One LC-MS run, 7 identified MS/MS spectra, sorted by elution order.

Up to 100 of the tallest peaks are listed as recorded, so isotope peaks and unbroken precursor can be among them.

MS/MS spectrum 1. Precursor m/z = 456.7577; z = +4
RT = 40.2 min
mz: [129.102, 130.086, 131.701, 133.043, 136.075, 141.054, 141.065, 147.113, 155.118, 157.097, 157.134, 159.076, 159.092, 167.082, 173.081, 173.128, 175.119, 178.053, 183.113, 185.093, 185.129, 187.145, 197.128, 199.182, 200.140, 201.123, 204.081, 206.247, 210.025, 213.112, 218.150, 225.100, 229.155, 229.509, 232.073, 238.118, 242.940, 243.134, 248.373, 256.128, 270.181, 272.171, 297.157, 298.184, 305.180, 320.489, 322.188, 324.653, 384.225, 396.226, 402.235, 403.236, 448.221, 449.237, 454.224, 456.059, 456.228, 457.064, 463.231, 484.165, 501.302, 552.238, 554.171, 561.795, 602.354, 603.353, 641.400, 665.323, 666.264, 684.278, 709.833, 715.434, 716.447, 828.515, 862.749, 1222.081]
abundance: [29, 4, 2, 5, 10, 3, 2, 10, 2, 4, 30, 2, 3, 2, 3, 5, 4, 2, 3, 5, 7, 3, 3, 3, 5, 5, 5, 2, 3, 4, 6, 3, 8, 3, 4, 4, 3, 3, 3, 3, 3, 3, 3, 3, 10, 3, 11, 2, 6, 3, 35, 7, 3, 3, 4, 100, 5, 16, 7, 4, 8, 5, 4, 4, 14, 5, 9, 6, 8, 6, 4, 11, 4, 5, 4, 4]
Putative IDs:
  ALC(+57.02)ADHSIKLLTVPSAK - 0.99
Identified fragments:
147.113 → y1
218.150 → y2
305.180 → y3
402.235 → y4
501.302 → y5
602.354 → y6
715.434 → y7
828.515 → y8
185.129 → b2
129.102 → y1-H2O
130.086 → y1-NH3
200.140 → y2-H2O
201.123 → y2-NH3
384.225 → y4-H2O
157.134 → a2
238.118 → PSA-H2O internal
256.128 → PSA internal
133.043 → immonium C(cam)
403.236 → y4 13C
603.353 → y6 13C

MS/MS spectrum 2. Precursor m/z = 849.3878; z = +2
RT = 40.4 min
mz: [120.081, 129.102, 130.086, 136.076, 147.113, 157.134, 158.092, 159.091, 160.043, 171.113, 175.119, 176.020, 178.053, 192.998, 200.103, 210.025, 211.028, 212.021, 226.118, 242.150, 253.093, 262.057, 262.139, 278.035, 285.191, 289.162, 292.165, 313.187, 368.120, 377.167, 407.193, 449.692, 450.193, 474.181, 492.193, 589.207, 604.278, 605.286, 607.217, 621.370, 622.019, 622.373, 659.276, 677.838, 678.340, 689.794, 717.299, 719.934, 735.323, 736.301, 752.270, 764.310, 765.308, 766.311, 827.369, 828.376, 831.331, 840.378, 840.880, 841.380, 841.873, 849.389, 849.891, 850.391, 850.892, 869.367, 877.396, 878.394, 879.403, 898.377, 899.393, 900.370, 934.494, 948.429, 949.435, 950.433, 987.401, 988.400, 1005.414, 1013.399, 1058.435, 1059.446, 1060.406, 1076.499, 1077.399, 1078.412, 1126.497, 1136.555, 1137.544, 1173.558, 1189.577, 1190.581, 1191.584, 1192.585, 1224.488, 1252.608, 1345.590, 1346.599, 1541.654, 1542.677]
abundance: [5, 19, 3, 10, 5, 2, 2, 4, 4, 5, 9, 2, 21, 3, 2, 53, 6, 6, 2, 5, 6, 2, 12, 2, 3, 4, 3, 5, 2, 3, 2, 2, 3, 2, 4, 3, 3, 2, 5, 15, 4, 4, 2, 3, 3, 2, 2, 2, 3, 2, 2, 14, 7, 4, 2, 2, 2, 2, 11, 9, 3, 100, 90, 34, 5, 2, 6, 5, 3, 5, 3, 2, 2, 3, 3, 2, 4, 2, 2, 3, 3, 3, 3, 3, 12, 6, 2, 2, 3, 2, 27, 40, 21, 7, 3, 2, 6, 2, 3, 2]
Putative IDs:
  RC(+57.02)ESAC(+57.02)PTDFLSVR - 0.90
Identified fragments:
175.119 → y1
621.370 → y5
934.494 → y8
1252.608 → y11
1541.654 → y13
1077.399 → b9
1224.488 → b10
158.092 → y1-NH3
1076.499 → y9-H2O
840.378 → precursor-H2O(2+)
840.880 → precursor-NH3(2+)
849.389 → precursor(2+)
120.081 → immonium F
622.373 → y5 13C
841.380 → precursor-NH3(2+) 13C
849.891 → precursor(2+) 13C
850.391 → precursor(2+) 13C2
850.892 → precursor(2+) 13C3

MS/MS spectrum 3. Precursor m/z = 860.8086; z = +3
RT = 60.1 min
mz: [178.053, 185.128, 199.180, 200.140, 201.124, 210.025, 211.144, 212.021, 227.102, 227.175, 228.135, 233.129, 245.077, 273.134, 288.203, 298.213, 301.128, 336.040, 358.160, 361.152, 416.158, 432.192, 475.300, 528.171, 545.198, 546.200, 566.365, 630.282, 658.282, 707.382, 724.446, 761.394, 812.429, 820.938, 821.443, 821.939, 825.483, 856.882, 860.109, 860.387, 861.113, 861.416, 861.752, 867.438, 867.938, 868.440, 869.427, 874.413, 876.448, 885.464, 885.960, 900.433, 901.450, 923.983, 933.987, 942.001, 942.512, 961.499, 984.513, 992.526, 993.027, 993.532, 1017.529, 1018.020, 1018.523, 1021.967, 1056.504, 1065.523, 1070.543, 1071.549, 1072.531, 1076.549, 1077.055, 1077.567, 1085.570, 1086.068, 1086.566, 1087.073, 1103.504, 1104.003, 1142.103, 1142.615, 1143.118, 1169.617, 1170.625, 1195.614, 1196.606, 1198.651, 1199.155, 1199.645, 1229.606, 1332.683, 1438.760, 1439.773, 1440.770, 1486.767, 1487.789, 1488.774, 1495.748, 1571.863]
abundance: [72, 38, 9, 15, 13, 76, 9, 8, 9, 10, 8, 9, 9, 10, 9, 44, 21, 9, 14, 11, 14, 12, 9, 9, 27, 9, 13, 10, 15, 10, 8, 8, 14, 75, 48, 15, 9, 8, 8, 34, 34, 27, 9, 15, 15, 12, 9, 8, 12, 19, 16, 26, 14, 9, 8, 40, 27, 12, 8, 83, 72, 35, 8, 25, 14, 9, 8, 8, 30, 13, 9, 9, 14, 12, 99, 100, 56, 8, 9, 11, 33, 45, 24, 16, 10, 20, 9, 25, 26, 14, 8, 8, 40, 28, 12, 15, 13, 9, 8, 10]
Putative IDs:
  AILLWTLEPGERDALLANEATKR - 0.90
Identified fragments:
475.300 → y4
820.938 → y15(2+)
885.464 → y16(2+)
942.001 → y17(2+)
992.526 → y18(2+)
1085.570 → y19(2+)
1142.103 → y20(2+)
1198.651 → y21(2+)
185.128 → b2
298.213 → b3
812.429 → y15-NH3(2+)
876.448 → y16-H2O(2+)
1076.549 → y19-H2O(2+)
1077.055 → y19-NH3(2+)
821.443 → y15(2+) 13C
821.939 → y15(2+) 13C2
885.960 → y16(2+) 13C
993.027 → y18(2+) 13C
993.532 → y18(2+) 13C2
1086.068 → y19(2+) 13C
1086.566 → y19(2+) 13C2
1087.073 → y19(2+) 13C3
1199.155 → y21(2+) 13C

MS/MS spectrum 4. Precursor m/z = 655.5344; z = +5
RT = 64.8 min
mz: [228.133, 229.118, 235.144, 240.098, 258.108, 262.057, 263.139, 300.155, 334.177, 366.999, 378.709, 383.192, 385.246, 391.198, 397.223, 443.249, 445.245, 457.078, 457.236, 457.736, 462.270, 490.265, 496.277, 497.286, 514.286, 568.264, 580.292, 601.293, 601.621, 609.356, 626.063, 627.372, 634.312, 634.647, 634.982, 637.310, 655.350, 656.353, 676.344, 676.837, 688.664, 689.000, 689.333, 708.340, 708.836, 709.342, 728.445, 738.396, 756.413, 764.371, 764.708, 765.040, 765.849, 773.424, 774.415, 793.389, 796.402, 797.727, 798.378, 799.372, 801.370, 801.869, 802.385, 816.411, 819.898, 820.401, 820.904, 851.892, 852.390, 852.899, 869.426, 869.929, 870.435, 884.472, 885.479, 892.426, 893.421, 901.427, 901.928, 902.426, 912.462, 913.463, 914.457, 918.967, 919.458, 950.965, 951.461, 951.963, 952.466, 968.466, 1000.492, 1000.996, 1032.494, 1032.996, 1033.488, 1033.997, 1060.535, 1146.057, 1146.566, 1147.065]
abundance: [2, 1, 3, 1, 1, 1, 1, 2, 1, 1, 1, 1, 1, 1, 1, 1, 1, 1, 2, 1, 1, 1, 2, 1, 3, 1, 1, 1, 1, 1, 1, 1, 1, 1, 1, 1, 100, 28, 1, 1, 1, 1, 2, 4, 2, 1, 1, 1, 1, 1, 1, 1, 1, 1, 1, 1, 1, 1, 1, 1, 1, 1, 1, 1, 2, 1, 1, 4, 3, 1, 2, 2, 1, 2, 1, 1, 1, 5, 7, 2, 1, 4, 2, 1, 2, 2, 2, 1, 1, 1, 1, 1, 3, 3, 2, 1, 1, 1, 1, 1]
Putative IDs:
  TILDAIEQVGGIYVVTADHGNAEDM(+15.99)VKRDK - 0.99
Identified fragments:
708.340 → y12(2+)
765.849 → y13(2+)
801.370 → y14(2+)
851.892 → y15(2+)
568.264 → y15(3+)
901.427 → y16(2+)
601.293 → y16(3+)
950.965 → y17(2+)
634.312 → y17(3+)
1032.494 → y18(2+)
688.664 → y18(3+)
1146.057 → y21(2+)
764.371 → y21(3+)
443.249 → b4
514.286 → b5
627.372 → b6
756.413 → b7
884.472 → b8
728.445 → y6-CH4SO
676.344 → y12-CH4SO(2+)
819.898 → y15-CH4SO(2+)
869.426 → y16-CH4SO(2+)
892.426 → y16-H2O(2+)
918.967 → y17-CH4SO(2+)
1000.492 → y18-CH4SO(2+)
496.277 → b5-H2O
609.356 → b6-H2O
738.396 → b7-H2O
228.133 → GGI internal
300.155 → LDA internal
334.177 → GIY internal
391.198 → GGIY internal
634.647 → y17(3+) 13C
634.982 → y17(3+) 13C2
689.000 → y18(3+) 13C
689.333 → y18(3+) 13C2
708.836 → y12(2+) 13C
709.342 → y12(2+) 13C2
764.708 → y21(3+) 13C
765.040 → y21(3+) 13C2
801.869 → y14(2+) 13C
820.401 → y15-CH4SO(2+) 13C
820.904 → y15-CH4SO(2+) 13C2
852.390 → y15(2+) 13C
852.899 → y15(2+) 13C2
869.929 → y16-CH4SO(2+) 13C
870.435 → y16-CH4SO(2+) 13C2
885.479 → b8 13C
901.928 → y16(2+) 13C
902.426 → y16(2+) 13C2
951.461 → y17(2+) 13C
951.963 → y17(2+) 13C2
952.466 → y17(2+) 13C3
1000.996 → y18-CH4SO(2+) 13C
1032.996 → y18(2+) 13C
1146.566 → y21(2+) 13C
1147.065 → y21(2+) 13C2

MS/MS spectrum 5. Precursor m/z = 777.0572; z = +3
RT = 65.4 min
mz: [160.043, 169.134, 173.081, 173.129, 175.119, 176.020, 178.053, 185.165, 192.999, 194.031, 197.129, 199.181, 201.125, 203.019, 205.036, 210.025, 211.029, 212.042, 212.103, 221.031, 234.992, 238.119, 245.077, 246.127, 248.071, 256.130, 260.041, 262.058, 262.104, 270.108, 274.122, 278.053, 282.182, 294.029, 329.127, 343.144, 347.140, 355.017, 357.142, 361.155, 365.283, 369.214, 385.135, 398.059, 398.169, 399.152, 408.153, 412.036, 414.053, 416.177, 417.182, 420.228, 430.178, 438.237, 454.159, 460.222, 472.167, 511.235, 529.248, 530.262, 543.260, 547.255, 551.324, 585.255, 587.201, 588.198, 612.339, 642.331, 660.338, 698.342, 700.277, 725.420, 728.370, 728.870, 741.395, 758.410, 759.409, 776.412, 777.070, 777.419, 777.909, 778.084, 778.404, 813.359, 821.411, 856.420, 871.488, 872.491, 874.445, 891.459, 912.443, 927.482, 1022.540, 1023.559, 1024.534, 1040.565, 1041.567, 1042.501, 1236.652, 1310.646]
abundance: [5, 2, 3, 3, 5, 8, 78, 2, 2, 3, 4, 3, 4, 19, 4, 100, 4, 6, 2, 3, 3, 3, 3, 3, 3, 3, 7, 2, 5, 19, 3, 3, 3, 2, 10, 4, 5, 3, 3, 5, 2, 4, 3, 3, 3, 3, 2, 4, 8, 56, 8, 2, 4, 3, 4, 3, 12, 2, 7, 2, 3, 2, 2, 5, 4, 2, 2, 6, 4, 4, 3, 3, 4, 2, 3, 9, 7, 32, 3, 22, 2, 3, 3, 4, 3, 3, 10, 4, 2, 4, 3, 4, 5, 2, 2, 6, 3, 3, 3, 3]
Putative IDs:
  VSC(+57.02)LSIVDPGDSDIIKTLPGDQ - 0.90
Identified fragments:
262.104 → y2
416.177 → y4
758.410 → y7
871.488 → y8
728.370 → y14(2+)
347.140 → b3
460.222 → b4
547.255 → b5
660.338 → b6
874.445 → b8
245.077 → y2-NH3
398.169 → y4-H2O
399.152 → y4-NH3
329.127 → b3-H2O
529.248 → b5-H2O
642.331 → b6-H2O
741.395 → b7-H2O
856.420 → b8-H2O
270.108 → DPG internal
343.144 → SC(+57.02)L-H2O internal
357.142 → PGDS internal
361.155 → SC(+57.02)L internal
369.214 → TLPG internal
385.135 → DPGD internal
472.167 → PGDSD internal
585.255 → PGDSDI internal
417.182 → y4 13C
728.870 → y14(2+) 13C
759.409 → y7 13C
872.491 → y8 13C

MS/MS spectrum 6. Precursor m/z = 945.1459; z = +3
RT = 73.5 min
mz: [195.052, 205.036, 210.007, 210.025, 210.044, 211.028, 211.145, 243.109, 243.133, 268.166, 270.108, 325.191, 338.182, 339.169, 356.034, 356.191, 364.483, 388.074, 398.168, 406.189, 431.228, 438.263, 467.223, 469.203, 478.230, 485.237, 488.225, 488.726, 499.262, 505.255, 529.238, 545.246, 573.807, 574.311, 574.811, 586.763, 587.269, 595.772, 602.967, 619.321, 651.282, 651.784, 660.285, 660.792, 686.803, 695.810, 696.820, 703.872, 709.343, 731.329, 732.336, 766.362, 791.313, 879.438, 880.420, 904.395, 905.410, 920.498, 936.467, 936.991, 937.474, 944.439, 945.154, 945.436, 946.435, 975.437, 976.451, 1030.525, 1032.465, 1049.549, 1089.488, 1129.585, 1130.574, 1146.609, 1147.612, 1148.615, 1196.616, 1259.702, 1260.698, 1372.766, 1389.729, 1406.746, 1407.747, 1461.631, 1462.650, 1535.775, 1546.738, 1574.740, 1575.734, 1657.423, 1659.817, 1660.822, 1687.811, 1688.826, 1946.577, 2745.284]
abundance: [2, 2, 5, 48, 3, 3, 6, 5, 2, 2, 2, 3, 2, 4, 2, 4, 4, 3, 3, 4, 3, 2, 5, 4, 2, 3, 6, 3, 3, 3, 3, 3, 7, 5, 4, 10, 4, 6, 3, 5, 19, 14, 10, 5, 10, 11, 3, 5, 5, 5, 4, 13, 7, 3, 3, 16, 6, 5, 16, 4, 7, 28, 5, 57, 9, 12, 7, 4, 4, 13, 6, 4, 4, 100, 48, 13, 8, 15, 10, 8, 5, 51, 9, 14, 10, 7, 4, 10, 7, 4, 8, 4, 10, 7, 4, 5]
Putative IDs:
  RGEADMMIAGGTEAAIIPIGLGGFVAC(+57.02)R - 0.99
Identified fragments:
406.189 → y3
505.255 → y4
709.343 → y6
766.362 → y7
879.438 → y8
936.467 → y9
1049.549 → y10
1146.609 → y11
573.807 → y11(2+)
1259.702 → y12
1372.766 → y13
529.238 → b5
660.285 → b6
791.313 → b7
904.395 → b8
975.437 → b9
488.225 → b9(2+)
1032.465 → b10
1089.488 → b11
545.246 → b11(2+)
595.772 → b12(2+)
695.810 → b14(2+)
1461.631 → b15
731.329 → b15(2+)
1574.740 → b16
1687.811 → b17
1129.585 → y11-NH3
586.763 → b12-H2O(2+)
651.282 → b13-H2O(2+)
686.803 → b14-H2O(2+)
1546.738 → a16
1659.817 → a17
211.145 → IP internal
268.166 → PIG internal
488.726 → b9(2+) 13C
574.311 → y11(2+) 13C
574.811 → y11(2+) 13C2
587.269 → b12-H2O(2+) 13C
651.784 → b13-H2O(2+) 13C
937.474 → y9 13C
1147.612 → y11 13C
1148.615 → y11 13C2
1260.698 → y12 13C
1575.734 → b16 13C
1660.822 → a17 13C
1688.826 → b17 13C
Further peaks fit a co-eluting peptide: QNLEPLFEQYINNLR, 2+, precursor 945.99. Ions: b2 243.109, b3 356.191, b4 485.237, y7 920.498, y11 1406.746

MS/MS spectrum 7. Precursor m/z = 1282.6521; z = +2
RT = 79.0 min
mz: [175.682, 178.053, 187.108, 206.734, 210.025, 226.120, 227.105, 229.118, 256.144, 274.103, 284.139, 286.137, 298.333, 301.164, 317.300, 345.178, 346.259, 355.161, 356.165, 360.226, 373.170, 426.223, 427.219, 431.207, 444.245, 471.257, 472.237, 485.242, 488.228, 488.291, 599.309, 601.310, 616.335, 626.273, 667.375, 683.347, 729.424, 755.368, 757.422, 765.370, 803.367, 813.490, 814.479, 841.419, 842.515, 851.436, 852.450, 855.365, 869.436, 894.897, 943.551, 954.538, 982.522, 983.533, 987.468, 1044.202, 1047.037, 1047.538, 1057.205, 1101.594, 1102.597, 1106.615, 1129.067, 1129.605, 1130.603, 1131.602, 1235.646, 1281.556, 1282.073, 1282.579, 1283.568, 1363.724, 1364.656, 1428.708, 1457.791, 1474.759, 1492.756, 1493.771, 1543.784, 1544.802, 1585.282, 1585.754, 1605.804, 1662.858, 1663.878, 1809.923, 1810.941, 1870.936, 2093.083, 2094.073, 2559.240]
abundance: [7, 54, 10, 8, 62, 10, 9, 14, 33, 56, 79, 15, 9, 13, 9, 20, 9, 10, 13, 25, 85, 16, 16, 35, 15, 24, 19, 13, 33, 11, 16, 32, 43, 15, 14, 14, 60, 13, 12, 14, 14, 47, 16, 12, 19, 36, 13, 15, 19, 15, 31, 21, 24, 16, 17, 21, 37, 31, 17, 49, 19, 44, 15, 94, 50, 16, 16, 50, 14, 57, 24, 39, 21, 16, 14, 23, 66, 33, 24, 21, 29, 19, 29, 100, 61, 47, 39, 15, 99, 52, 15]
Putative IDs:
  VSGEVPWFGIEQEYTLLQQNVK - 0.99
Identified fragments:
360.226 → y3
488.291 → y4
616.335 → y5
729.424 → y6
842.515 → y7
943.551 → y8
1106.615 → y9
1235.646 → y10
1363.724 → y11
1492.756 → y12
1662.858 → y14
1809.923 → y15
2093.083 → y17
1047.037 → y17(2+)
187.108 → b2
373.170 → b4
472.237 → b5
755.368 → b7
471.257 → y4-NH3
599.309 → y5-NH3
1474.759 → y12-H2O
226.120 → b3-H2O
355.161 → b4-H2O
345.178 → a4
444.245 → a5
229.118 → EV internal
256.144 → PW-CO internal
274.103 → SGE internal
284.139 → PW internal
286.137 → GEV internal
431.207 → PWF internal
488.228 → PWFG internal
601.310 → PWFGI internal
1047.538 → y17(2+) 13C
1493.771 → y12 13C
1810.941 → y15 13C
2094.073 → y17 13C

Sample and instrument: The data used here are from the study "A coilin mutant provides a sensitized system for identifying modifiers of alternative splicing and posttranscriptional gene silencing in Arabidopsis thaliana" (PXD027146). The sample was taken from Arabidopsis thaliana. The sample: strain: Col-0; material: seedlings; time: 2 weeks old. Digestion of the proteins employed trypsin. MS/MS on Q Exactive, fragmentation by HCD.